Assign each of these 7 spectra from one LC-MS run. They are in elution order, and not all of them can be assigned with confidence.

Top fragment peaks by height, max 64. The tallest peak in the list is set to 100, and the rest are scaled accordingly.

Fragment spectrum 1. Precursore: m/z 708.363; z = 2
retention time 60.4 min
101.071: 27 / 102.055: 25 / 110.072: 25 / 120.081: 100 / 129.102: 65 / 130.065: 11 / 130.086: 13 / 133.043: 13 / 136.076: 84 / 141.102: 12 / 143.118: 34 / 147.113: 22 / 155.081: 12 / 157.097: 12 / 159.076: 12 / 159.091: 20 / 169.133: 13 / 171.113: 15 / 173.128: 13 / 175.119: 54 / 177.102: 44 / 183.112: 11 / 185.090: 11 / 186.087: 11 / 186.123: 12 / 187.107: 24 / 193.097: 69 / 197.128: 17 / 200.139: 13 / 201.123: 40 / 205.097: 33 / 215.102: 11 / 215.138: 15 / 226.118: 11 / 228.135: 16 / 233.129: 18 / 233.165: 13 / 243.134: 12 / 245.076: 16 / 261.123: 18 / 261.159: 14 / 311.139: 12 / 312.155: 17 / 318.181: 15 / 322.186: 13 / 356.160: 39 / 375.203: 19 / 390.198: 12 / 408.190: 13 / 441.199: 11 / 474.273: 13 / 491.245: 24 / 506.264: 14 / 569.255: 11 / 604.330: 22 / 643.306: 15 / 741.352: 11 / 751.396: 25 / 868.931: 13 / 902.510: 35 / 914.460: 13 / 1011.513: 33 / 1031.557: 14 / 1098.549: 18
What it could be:
1) GFISPYFITD[Carbamidomethyl]AK, 75%
Observed mass: 1414.711 Da
Fragment assignments:
101.071: 27 <?> / 102.055: 25 <?> / 110.072: 25 <?> / 120.081: 100 <F immonium> / 129.102: 65 <y_1-H2O> / 130.065: 11 <?> / 130.086: 13 <y_1-NH3> / 133.043: 13 <?> / 136.076: 84 <Y immonium> / 141.102: 12 <?> / 143.118: 34 <?> / 147.113: 22 <y_1> / 155.081: 12 <?> / 157.097: 12 <?> / 159.076: 12 <?> / 159.091: 20 <?> / 169.133: 13 <?> / 171.113: 15 <?> / 173.128: 13 <?> / 175.119: 54 <?> / 177.102: 44 <a_2> / 183.112: 11 <?> / 185.090: 11 <?> / 186.087: 11 <?> / 186.123: 12 <?> / 187.107: 24 <?> / 193.097: 69 <?> / 197.128: 17 <?> / 200.139: 13 <y_2-H2O> / 201.123: 40 <y_2-NH3> / 205.097: 33 <b_2> / 215.102: 11 <?> / 215.138: 15 <?> / 226.118: 11 <?> / 228.135: 16 <?> / 233.129: 18 <?> / 233.165: 13 <?> / 243.134: 12 <?> / 245.076: 16 <?> / 261.123: 18 <?> / 261.159: 14 <?> / 311.139: 12 <?> / 312.155: 17 <?> / 318.181: 15 <b_3> / 322.186: 13 <?> / 356.160: 39 <?> / 375.203: 19 <?> / 390.198: 12 <y_3> / 408.190: 13 <PYF internal> / 441.199: 11 <?> / 474.273: 13 <?> / 491.245: 24 <y_4> / 506.264: 14 <y_8^2> / 569.255: 11 <?> / 604.330: 22 <y_5> / 643.306: 15 <?> / 741.352: 11 <?> / 751.396: 25 <y_6> / 868.931: 13 <?> / 902.510: 35 <?> / 914.460: 13 <y_7> / 1011.513: 33 <y_8> / 1031.557: 14 <?> / 1098.549: 18 <y_9>

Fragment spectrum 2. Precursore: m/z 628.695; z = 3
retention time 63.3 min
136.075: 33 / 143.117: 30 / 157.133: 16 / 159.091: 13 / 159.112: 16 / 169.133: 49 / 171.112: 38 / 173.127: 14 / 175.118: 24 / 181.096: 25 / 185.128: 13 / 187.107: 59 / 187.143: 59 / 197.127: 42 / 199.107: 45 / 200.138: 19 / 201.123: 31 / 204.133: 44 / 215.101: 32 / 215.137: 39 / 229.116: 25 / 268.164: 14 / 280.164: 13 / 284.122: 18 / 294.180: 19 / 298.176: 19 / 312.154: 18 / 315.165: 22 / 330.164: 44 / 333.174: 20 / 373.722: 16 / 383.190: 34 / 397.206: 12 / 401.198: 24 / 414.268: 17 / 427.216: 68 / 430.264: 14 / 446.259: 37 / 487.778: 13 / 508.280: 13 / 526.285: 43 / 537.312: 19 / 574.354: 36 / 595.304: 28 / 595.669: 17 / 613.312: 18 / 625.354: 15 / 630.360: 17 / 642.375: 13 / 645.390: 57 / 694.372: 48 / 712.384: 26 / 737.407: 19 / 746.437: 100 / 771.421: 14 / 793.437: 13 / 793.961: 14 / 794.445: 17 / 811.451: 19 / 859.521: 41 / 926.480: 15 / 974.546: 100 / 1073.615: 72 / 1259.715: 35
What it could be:
1) VPTIDVSVVDLTAKLEK[Carbamidomethyl], 70%
Observed mass: 1883.063 Da
Fragment assignments:
136.075: 33 <?> / 143.117: 30 <?> / 157.133: 16 <?> / 159.091: 13 <?> / 159.112: 16 <?> / 169.133: 49 <a_2> / 171.112: 38 <PT-CO internal> / 173.127: 14 <?> / 175.118: 24 <?> / 181.096: 25 <PT-H2O internal> / 185.128: 13 <?> / 187.107: 59 <y_1-NH3> / 187.143: 59 <TI-CO internal> / 197.127: 42 <b_2> / 199.107: 45 <PT internal> / 200.138: 19 <AK internal> / 201.123: 31 <ID-CO internal> / 204.133: 44 <y_1> / 215.101: 32 <DV internal> / 215.137: 39 <TI internal> / 229.116: 25 <ID internal> / 268.164: 14 <?> / 280.164: 13 <b_3-H2O> / 284.122: 18 <?> / 294.180: 19 <?> / 298.176: 19 <b_3> / 312.154: 18 <TID-H2O internal> / 315.165: 22 <y_2-H2O> / 330.164: 44 <TID internal> / 333.174: 20 <y_2> / 373.722: 16 <y_6^2> / 383.190: 34 <?> / 397.206: 12 <?> / 401.198: 24 <DVSV internal> / 414.268: 17 <LTAK internal> / 427.216: 68 <PTID internal> / 430.264: 14 <y_7^2> / 446.259: 37 <y_3> / 487.778: 13 <y_8^2> / 508.280: 13 <?> / 526.285: 43 <b_5> / 537.312: 19 <y_9^2> / 574.354: 36 <y_4> / 595.304: 28 <?> / 595.669: 17 <y_16^3> / 613.312: 18 <PTIDVS internal> / 625.354: 15 <b_6> / 630.360: 17 <y_11^2> / 642.375: 13 <?> / 645.390: 57 <y_5> / 694.372: 48 <b_7-H2O> / 712.384: 26 <b_7> / 737.407: 19 <y_13^2> / 746.437: 100 <y_6> / 771.421: 14 <?> / 793.437: 13 <b_8-H2O> / 793.961: 14 <?> / 794.445: 17 <?> / 811.451: 19 <b_8> / 859.521: 41 <y_7> / 926.480: 15 <?> / 974.546: 100 <y_8> / 1073.615: 72 <y_9> / 1259.715: 35 <y_11>

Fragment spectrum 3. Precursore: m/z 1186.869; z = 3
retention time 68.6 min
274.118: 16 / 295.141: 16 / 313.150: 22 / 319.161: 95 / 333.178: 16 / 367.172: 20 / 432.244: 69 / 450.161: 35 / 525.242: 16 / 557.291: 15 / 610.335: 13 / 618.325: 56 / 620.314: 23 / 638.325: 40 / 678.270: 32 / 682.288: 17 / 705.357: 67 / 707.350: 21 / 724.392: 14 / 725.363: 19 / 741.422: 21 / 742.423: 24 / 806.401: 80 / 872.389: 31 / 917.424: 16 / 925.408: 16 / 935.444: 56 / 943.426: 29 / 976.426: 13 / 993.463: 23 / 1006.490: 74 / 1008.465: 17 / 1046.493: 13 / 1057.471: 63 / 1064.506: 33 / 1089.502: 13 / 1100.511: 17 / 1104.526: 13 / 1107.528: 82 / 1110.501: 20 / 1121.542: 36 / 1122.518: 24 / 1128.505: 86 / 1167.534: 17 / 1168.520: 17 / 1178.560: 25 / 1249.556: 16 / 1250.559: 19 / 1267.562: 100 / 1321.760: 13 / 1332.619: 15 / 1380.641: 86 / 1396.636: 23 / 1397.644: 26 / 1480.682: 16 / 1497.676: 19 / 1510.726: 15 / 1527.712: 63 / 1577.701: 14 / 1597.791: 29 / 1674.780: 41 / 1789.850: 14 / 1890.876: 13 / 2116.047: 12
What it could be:
1) HTGAGTLSM[Oxidation]ANAGPNTN[Deamidated]GSQFFLC[Carbamidomethyl]TAETSWLDGK, 90%
Matched intensity: 75% | Protein match: Peptidyl-prolyl cis-trans isomerase (PHATRDRAFT_43152, B7FQT3) | Taxon: Phaeodactylum tricornutum | Observed mass: 3557.585 Da | Residues whose order the peaks leave open: H1-A4, G5-T6, G13-N15, N17-Q20, D32-K34
Fragment assignments:
274.118: 16 <SW internal> / 295.141: 16 <FF internal> / 313.150: 22 <PNT internal> / 319.161: 95 <y_3> / 333.178: 16 <?> / 367.172: 20 <b_4> / 432.244: 69 <y_4> / 450.161: 35 <?> / 525.242: 16 <b_6> / 557.291: 15 <?> / 610.335: 13 <?> / 618.325: 56 <y_5> / 620.314: 23 <b_7-H2O> / 638.325: 40 <b_7> / 678.270: 32 <?> / 682.288: 17 <?> / 705.357: 67 <y_6> / 707.350: 21 <b_8-H2O> / 724.392: 14 <?> / 725.363: 19 <b_8> / 741.422: 21 <?> / 742.423: 24 <?> / 806.401: 80 <y_7> / 872.389: 31 <b_9> / 917.424: 16 <y_8-H2O> / 925.408: 16 <b_10-H2O> / 935.444: 56 <y_8> / 943.426: 29 <b_10> / 976.426: 13 <?> / 993.463: 23 <?> / 1006.490: 74 <y_9> / 1008.465: 17 <?> / 1046.493: 13 <?> / 1057.471: 63 <b_11> / 1064.506: 33 <b_12-CH4SO> / 1089.502: 13 <?> / 1100.511: 17 <a_12> / 1104.526: 13 <?> / 1107.528: 82 <y_10> / 1110.501: 20 <b_12-H2O> / 1121.542: 36 <?> / 1122.518: 24 <?> / 1128.505: 86 <b_12> / 1167.534: 17 <b_13-H2O> / 1168.520: 17 <?> / 1178.560: 25 <?> / 1249.556: 16 <y_11-H2O> / 1250.559: 19 <y_11-H2O M+1> / 1267.562: 100 <y_11> / 1321.760: 13 <?> / 1332.619: 15 <b_15-CH4SO> / 1380.641: 86 <y_12> / 1396.636: 23 <b_15> / 1397.644: 26 <b_15 M+1> / 1480.682: 16 <?> / 1497.676: 19 <b_16> / 1510.726: 15 <?> / 1527.712: 63 <y_13> / 1577.701: 14 <?> / 1597.791: 29 <?> / 1674.780: 41 <y_14> / 1789.850: 14 <?> / 1890.876: 13 <?> / 2116.047: 12 <?>

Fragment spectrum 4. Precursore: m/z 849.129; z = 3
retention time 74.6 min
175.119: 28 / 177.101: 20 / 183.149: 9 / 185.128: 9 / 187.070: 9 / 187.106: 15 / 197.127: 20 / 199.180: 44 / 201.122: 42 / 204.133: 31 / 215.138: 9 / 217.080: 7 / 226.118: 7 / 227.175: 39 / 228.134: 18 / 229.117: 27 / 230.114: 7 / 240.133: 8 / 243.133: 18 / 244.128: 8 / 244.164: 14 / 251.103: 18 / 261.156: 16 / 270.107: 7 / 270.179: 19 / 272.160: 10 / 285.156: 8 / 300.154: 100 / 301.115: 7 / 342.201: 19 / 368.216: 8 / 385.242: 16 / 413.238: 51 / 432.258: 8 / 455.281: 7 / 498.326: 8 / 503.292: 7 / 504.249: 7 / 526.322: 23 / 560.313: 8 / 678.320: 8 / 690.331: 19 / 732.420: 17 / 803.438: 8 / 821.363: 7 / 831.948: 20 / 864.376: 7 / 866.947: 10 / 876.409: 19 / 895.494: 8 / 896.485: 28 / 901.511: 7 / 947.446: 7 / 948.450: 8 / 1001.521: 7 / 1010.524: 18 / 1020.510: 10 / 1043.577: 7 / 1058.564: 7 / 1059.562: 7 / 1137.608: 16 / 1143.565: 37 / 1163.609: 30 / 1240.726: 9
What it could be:
1) ADILLLDEPTNH[Carbamidomethyl]LDVINVAWVK, 25%
2) ADILLLD[Carbamidomethyl]EPTNHLDVINVAWVK, 5%
3) ADILLLDE[Carbamidomethyl]PTNHLDVINVAWVK, 5%
Observed mass: 2544.365 Da
Fragment assignments, assuming the first:
175.119: 28 <?> / 177.101: 20 <?> / 183.149: 9 <?> / 185.128: 9 <?> / 187.070: 9 <b_2> / 187.106: 15 <?> / 197.127: 20 <?> / 199.180: 44 <?> / 201.122: 42 <?> / 204.133: 31 <?> / 215.138: 9 <?> / 217.080: 7 <?> / 226.118: 7 <?> / 227.175: 39 <?> / 228.134: 18 <?> / 229.117: 27 <?> / 230.114: 7 <?> / 240.133: 8 <?> / 243.133: 18 <?> / 244.128: 8 <?> / 244.164: 14 <?> / 251.103: 18 <?> / 261.156: 16 <?> / 270.107: 7 <?> / 270.179: 19 <?> / 272.160: 10 <a_3> / 285.156: 8 <NVA internal> / 300.154: 100 <b_3> / 301.115: 7 <?> / 342.201: 19 <DIL internal> / 368.216: 8 <?> / 385.242: 16 <a_4> / 413.238: 51 <b_4> / 432.258: 8 <y_3> / 455.281: 7 <DILL internal> / 498.326: 8 <a_5> / 503.292: 7 <y_4> / 504.249: 7 <?> / 526.322: 23 <b_5> / 560.313: 8 <?> / 678.320: 8 <?> / 690.331: 19 <?> / 732.420: 17 <?> / 803.438: 8 <?> / 821.363: 7 <?> / 831.948: 20 <y_14^2> / 864.376: 7 <?> / 866.947: 10 <?> / 876.409: 19 <?> / 895.494: 8 <?> / 896.485: 28 <?> / 901.511: 7 <?> / 947.446: 7 <?> / 948.450: 8 <?> / 1001.521: 7 <y_17-H2O^2> / 1010.524: 18 <y_17^2> / 1020.510: 10 <?> / 1043.577: 7 <y_9> / 1058.564: 7 <?> / 1059.562: 7 <?> / 1137.608: 16 <?> / 1143.565: 37 <?> / 1163.609: 30 <?> / 1240.726: 9 <?>

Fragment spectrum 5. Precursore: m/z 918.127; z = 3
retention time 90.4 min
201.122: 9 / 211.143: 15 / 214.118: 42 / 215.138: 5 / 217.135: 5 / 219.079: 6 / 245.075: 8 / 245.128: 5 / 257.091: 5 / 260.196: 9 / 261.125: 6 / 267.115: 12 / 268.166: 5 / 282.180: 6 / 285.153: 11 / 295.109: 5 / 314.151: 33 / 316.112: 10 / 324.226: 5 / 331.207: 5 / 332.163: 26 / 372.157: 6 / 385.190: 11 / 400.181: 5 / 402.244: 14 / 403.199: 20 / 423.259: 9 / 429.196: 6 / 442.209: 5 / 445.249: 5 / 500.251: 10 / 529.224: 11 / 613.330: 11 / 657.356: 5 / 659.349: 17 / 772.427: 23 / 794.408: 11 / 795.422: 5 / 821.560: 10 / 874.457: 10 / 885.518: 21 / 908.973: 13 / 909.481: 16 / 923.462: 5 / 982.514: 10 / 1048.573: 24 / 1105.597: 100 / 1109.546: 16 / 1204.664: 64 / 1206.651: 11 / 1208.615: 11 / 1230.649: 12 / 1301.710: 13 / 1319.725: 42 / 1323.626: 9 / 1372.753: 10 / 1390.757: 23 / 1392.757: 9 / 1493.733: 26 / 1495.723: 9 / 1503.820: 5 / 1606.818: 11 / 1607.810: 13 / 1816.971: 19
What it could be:
1) [Carbamidomethyl]-GVADEIM[Oxidation]FPILGLDVWEHAYYLK, 70%
Observed mass: 2751.359 Da
Fragment assignments:
201.122: 9 <?> / 211.143: 15 <?> / 214.118: 42 <b_2> / 215.138: 5 <?> / 217.135: 5 <?> / 219.079: 6 <?> / 245.075: 8 <?> / 245.128: 5 <?> / 257.091: 5 <?> / 260.196: 9 <y_2> / 261.125: 6 <?> / 267.115: 12 <?> / 268.166: 5 <?> / 282.180: 6 <?> / 285.153: 11 <b_3> / 295.109: 5 <?> / 314.151: 33 <?> / 316.112: 10 <ADE internal> / 324.226: 5 <PIL internal> / 331.207: 5 <?> / 332.163: 26 <?> / 372.157: 6 <?> / 385.190: 11 <?> / 400.181: 5 <b_4> / 402.244: 14 <?> / 403.199: 20 <?> / 423.259: 9 <y_3> / 429.196: 6 <ADEI internal> / 442.209: 5 <?> / 445.249: 5 <?> / 500.251: 10 <?> / 529.224: 11 <b_5> / 613.330: 11 <?> / 657.356: 5 <y_5> / 659.349: 17 <?> / 772.427: 23 <?> / 794.408: 11 <y_6> / 795.422: 5 <?> / 821.560: 10 <?> / 874.457: 10 <?> / 885.518: 21 <?> / 908.973: 13 <y_15^2> / 909.481: 16 <y_15^2 M+1> / 923.462: 5 <y_7> / 982.514: 10 <y_16^2> / 1048.573: 24 <?> / 1105.597: 100 <?> / 1109.546: 16 <y_8> / 1204.664: 64 <?> / 1206.651: 11 <?> / 1208.615: 11 <y_9> / 1230.649: 12 <?> / 1301.710: 13 <?> / 1319.725: 42 <?> / 1323.626: 9 <y_10> / 1372.753: 10 <?> / 1390.757: 23 <?> / 1392.757: 9 <?> / 1493.733: 26 <y_12> / 1495.723: 9 <?> / 1503.820: 5 <?> / 1606.818: 11 <y_13> / 1607.810: 13 <y_13 M+1> / 1816.971: 19 <y_15>

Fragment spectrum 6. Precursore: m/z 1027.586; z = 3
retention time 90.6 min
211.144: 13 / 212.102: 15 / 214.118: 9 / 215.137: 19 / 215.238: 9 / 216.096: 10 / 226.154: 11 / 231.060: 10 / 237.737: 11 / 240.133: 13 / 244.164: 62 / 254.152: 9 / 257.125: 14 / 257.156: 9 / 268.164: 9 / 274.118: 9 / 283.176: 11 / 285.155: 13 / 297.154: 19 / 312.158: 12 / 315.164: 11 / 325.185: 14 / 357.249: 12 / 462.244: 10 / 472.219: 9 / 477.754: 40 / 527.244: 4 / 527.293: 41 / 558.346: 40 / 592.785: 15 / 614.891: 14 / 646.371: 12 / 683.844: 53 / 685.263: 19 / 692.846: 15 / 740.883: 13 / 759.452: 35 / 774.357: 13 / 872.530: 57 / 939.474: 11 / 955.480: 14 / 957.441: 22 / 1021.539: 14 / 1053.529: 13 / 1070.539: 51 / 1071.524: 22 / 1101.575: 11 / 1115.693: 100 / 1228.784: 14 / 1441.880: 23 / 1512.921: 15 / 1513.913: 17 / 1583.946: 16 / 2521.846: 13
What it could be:
1) N[Deamidated]DEELNKLLGGVTIAAGGVLPNIHAILLPK, 70%
2) NDEELN[Deamidated]KLLGGVTIAAGGVLPNIHAILLPK, 15%
Protein match: Histone H2A (PTTT1_LOCUS54845, A0A8J9X9J9) | Taxon: Phaeodactylum tricornutum | Observed mass: 3079.736 Da
Fragment assignments, assuming the first:
211.144: 13 <LP internal> / 212.102: 15 <PN internal> / 214.118: 9 <GGV internal> / 215.137: 19 <TI internal> / 215.238: 9 <?> / 216.096: 10 <?> / 226.154: 11 <y_2-H2O> / 231.060: 10 <b_2> / 237.737: 11 <?> / 240.133: 13 <?> / 244.164: 62 <y_2> / 254.152: 9 <?> / 257.125: 14 <AAGG internal> / 257.156: 9 <?> / 268.164: 9 <?> / 274.118: 9 <?> / 283.176: 11 <?> / 285.155: 13 <AGGV internal> / 297.154: 19 <?> / 312.158: 12 <?> / 315.164: 11 <GGVT internal> / 325.185: 14 <LPN internal> / 357.249: 12 <y_3> / 462.244: 10 <PNIH internal> / 472.219: 9 <?> / 477.754: 40 <?> / 527.244: 4 <?> / 527.293: 41 <?> / 558.346: 40 <y_10^2> / 592.785: 15 <b_11^2> / 614.891: 14 <y_11^2> / 646.371: 12 <?> / 683.844: 53 <b_13-H2O^2> / 685.263: 19 <?> / 692.846: 15 <b_13^2> / 740.883: 13 <b_14-NH3^2> / 759.452: 35 <?> / 774.357: 13 <?> / 872.530: 57 <?> / 939.474: 11 <?> / 955.480: 14 <?> / 957.441: 22 <b_8> / 1021.539: 14 <?> / 1053.529: 13 <b_9-NH3> / 1070.539: 51 <b_9> / 1071.524: 22 <?> / 1101.575: 11 <?> / 1115.693: 100 <y_10> / 1228.784: 14 <y_11> / 1441.880: 23 <y_14> / 1512.921: 15 <y_15> / 1513.913: 17 <y_15 M+1> / 1583.946: 16 <y_16> / 2521.846: 13 <?>

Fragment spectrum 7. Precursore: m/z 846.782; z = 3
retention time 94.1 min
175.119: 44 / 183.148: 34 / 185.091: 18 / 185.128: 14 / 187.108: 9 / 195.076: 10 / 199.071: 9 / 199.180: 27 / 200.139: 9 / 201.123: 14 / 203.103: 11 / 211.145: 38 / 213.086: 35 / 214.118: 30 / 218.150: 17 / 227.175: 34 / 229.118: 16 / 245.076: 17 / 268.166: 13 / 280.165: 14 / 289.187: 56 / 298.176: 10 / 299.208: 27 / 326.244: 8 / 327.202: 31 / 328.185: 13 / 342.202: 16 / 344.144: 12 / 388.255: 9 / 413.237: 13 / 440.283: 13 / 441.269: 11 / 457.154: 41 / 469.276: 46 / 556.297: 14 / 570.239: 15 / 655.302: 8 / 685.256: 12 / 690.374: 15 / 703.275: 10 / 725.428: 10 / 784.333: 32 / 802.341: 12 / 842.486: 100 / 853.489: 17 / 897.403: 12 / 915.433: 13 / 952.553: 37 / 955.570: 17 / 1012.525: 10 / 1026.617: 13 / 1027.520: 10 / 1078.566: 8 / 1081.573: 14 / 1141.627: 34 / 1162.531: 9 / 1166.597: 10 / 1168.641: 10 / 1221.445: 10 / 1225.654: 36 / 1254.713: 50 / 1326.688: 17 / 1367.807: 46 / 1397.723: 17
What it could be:
1) ETEDLDVIIIATGSEVQH[Oxidation]ALVAAK, 70%
Observed mass: 2537.324 Da
Fragment assignments:
175.119: 44 <?> / 183.148: 34 <?> / 185.091: 18 <?> / 185.128: 14 <?> / 187.108: 9 <?> / 195.076: 10 <?> / 199.071: 9 <?> / 199.180: 27 <?> / 200.139: 9 <y_2-H2O> / 201.123: 14 <y_2-NH3> / 203.103: 11 <a_2> / 211.145: 38 <?> / 213.086: 35 <b_2-H2O> / 214.118: 30 <?> / 218.150: 17 <y_2> / 227.175: 34 <?> / 229.118: 16 <?> / 245.076: 17 <?> / 268.166: 13 <?> / 280.165: 14 <?> / 289.187: 56 <y_3> / 298.176: 10 <?> / 299.208: 27 <?> / 326.244: 8 <VII internal> / 327.202: 31 <?> / 328.185: 13 <LDV internal> / 342.202: 16 <?> / 344.144: 12 <DLD internal> / 388.255: 9 <y_4> / 413.237: 13 <?> / 440.283: 13 <?> / 441.269: 11 <LDVI internal> / 457.154: 41 <b_4-H2O> / 469.276: 46 <?> / 556.297: 14 <?> / 570.239: 15 <b_5-H2O> / 655.302: 8 <?> / 685.256: 12 <b_6-H2O> / 690.374: 15 <y_14-H2O^2> / 703.275: 10 <b_6> / 725.428: 10 <y_7> / 784.333: 32 <b_7-H2O> / 802.341: 12 <b_7> / 842.486: 100 <?> / 853.489: 17 <y_8> / 897.403: 12 <b_8-H2O> / 915.433: 13 <b_8> / 952.553: 37 <y_9> / 955.570: 17 <?> / 1012.525: 10 <?> / 1026.617: 13 <?> / 1027.520: 10 <?> / 1078.566: 8 <?> / 1081.573: 14 <y_21-NH3^2> / 1141.627: 34 <?> / 1162.531: 9 <?> / 1166.597: 10 <?> / 1168.641: 10 <y_11> / 1221.445: 10 <?> / 1225.654: 36 <y_12> / 1254.713: 50 <?> / 1326.688: 17 <y_13> / 1367.807: 46 <?> / 1397.723: 17 <y_14>

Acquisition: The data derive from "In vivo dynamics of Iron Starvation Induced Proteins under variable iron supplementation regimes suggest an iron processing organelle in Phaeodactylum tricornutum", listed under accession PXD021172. Sample source (organism): Phaeodactylum tricornutum. Recorded for this sample: material: cells. Enzyme: trypsin. MS instrument: Q Exactive Plus.